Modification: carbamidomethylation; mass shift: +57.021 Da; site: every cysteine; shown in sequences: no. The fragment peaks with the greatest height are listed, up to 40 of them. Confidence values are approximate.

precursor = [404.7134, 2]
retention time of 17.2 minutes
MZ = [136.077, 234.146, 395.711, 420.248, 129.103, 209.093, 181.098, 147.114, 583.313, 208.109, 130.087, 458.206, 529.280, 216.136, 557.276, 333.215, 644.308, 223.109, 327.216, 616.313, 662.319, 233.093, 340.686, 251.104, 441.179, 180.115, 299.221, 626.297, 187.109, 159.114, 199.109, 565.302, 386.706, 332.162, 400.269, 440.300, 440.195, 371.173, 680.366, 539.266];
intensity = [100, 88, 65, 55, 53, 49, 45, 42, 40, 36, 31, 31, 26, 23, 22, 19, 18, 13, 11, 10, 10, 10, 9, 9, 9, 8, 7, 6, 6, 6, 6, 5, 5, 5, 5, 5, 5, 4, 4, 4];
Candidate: QPYSVSK
How sure: very strong, 99%
Elemental formula: C36H57N9O12
Calculated monoisotopic mass: 807.4127 Da
Mass error: -0.5 ppm
Share of listed intensity explained: 83%
Bonds covered: 6 of 6
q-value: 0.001
Observed mass: 807.412 Da
Labelled peaks: y1-H2O (129.103); y1-NH3 (130.087); imm Y (136.077); y1 (147.114); internal SV-CO (159.114); internal SV (187.109); b2-H2O (208.109); b2-NH3 (209.093); y2-H2O (216.136); internal YS-CO (223.109); internal YS-H2O (233.093); y2 (234.146); internal YS (251.104); y3 (333.215); y6²⁺ (340.686); b3-H2O (371.173); precursor-H2O²⁺ (395.711); y4 (420.248); b4-H2O (458.206); b5-H2O (557.276); y5-H2O (565.302); y5 (583.313); b6-H2O (644.308); b6 (662.319); y6 (680.366)

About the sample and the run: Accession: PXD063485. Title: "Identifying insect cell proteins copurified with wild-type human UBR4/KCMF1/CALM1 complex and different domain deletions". The sample was taken from Trichoplusia ni. Digestion was done with trypsin. Measured on Orbitrap Exploris 480 (HCD).